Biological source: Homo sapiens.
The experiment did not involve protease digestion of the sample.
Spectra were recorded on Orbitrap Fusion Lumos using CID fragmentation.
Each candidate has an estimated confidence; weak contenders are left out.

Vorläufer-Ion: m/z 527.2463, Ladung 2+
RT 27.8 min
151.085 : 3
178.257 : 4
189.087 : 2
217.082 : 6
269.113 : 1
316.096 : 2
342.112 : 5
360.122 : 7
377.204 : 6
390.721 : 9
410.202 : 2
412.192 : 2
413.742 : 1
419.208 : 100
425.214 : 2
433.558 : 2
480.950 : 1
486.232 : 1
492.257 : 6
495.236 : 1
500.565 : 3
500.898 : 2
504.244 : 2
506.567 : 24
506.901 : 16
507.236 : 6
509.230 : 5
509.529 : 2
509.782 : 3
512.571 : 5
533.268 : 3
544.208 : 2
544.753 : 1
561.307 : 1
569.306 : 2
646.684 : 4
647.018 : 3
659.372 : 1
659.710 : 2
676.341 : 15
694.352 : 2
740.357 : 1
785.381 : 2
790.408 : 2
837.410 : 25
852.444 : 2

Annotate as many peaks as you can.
[(269.113, "y2"), (425.214, "y3"), (740.357, "y6"), (837.410, "y7"), (419.208, "y7++"), (217.082, "b2"), (785.381, "b7"), (410.202, "y7-H2O++"), (189.087, "a2"), (569.306, "int(PSEVR)")]

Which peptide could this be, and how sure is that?
SEPSEVRSY - 0.99